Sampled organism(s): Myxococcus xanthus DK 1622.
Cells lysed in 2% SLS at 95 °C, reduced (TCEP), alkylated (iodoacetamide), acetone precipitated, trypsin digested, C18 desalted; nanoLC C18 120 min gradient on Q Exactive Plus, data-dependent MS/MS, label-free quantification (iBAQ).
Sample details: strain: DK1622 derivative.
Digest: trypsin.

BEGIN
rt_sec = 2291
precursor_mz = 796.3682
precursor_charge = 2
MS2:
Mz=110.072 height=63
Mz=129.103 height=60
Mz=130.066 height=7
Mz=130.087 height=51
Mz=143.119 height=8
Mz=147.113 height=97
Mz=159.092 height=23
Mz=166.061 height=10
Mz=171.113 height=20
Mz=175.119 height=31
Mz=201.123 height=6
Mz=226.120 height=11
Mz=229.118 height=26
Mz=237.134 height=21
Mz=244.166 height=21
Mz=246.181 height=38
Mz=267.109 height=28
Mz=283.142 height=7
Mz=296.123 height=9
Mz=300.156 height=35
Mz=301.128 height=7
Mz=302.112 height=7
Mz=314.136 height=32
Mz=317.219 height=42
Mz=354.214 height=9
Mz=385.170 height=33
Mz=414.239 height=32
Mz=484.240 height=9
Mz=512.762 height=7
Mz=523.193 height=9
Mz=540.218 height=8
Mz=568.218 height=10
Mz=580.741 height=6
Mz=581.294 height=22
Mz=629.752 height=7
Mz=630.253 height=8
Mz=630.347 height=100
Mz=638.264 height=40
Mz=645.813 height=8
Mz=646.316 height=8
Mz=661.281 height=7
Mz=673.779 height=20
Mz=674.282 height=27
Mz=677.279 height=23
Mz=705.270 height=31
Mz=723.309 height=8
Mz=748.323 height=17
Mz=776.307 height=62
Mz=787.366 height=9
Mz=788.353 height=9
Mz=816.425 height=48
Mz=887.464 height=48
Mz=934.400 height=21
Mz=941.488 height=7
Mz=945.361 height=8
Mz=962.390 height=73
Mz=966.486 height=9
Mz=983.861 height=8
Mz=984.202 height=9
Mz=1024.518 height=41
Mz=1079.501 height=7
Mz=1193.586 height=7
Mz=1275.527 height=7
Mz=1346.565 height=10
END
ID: WDEHHAWPTDAVK
Posterior probability: 99%
Modified residues: none; Error: +0.2 ppm; Intensity explained: 80%; Backbone bonds with an ion: 10 of 12; From protein: Cyclohexane-1-carbonyl-CoA dehydrogenase (MXAN_3797, Q1D5U4); Protein positions: 31-43; Species: Myxococcus xanthus; Measured neutral mass: 1590.722 Da; Order not shown by the fragments: W1-D2, P8-T9
Identified fragments: y1 = 147.113 | y2 = 246.181 | y3 = 317.219 | y6 = 630.347 | y7 = 816.425 | y8 = 887.464 | y9 = 1024.518 | y9++ = 512.762 | y10++ = 581.294 | y11++ = 645.813 | b2 = 302.112 | b4 = 568.218 | b5 = 705.270 | b6 = 776.307 | b7 = 962.390 | b9++ = 580.741 | b10 = 1275.527 | b10++ = 638.264 | b11 = 1346.565 | b11++ = 673.779 | b12++ = 723.309 | y1-H2O = 129.103 | y1-NH3 = 130.087 | y4-H2O = 414.239 | a4 = 540.218 | a5 = 677.279 | a7 = 934.400 | parent-H2O++ = 787.366 | AV-CO internal = 143.119 | AV internal = 171.113 | EH internal = 267.109 | PTD-H2O internal = 296.123 | PTD internal = 314.136 | PTDA internal = 385.170 | PTDAV internal = 484.240 | imm(H) = 110.072 | imm(W) = 159.092 | y11++ isotope = 646.316 | b11++ isotope = 674.282